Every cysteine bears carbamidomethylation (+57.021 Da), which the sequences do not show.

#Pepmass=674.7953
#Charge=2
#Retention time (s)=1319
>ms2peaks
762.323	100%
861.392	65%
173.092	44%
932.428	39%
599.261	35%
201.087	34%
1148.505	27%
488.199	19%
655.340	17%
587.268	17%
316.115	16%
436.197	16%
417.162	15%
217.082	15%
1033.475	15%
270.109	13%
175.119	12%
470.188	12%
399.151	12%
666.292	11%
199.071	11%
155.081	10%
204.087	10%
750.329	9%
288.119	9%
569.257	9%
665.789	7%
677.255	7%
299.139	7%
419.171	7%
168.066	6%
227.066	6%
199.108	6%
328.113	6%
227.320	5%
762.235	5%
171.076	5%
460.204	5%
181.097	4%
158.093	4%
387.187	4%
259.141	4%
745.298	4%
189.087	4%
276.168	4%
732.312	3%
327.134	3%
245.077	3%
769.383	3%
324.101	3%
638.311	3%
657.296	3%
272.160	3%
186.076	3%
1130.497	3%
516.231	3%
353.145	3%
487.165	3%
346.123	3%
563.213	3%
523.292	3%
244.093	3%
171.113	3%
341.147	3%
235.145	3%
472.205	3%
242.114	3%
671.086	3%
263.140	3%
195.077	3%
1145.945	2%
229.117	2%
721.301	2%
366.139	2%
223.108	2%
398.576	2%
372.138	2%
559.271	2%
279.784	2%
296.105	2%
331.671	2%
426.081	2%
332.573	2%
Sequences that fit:
#1 AEDTGIYYCTR (0.90)
Modifications: only the fixed ones; Elemental formula: C57H85N15O21S; Monoisotopic mass: 1347.5765 Da; Share of listed intensity explained: 67%; Order not fixed by the main ion series: A1-E2, G5-I6
Fragment assignments: 762.323 y5 | 173.092 a2 | 932.428 y7 | 599.261 y4 | 201.087 b2 | 1148.505 y9 | 587.268 b6 | 316.115 b3 | 436.197 y3 | 417.162 b4 | 217.082 internal-DT | 1033.475 y8 | 175.119 y1 | 399.151 b4-18 | 666.292 p-18(2+) isotope | 199.071 internal-DT-18 | 750.329 b7 | 288.119 a3 | 569.257 b6-18 | 665.789 p-18(2+) | 299.139 internal-YY-28 | 419.171 y3-17 | 227.066 internal-ED-18 | 328.113 internal-EDT-18 | 158.093 y1-17 | 387.187 internal-DTGI | 259.141 y2-17 | 745.298 y5-17 | 189.087 internal-DT-28 | 276.168 y2 | 327.134 internal-YY | 245.077 internal-ED | 324.101 internal-YC | 272.160 internal-TGI | 1130.497 y9-18 | 487.165 internal-YYC | 346.123 internal-EDT | 171.113 internal-GI | 559.271 a6 | 296.105 internal-YC-28

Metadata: Enzymatic digestion was performed using trypsin. Frag. method: HCD.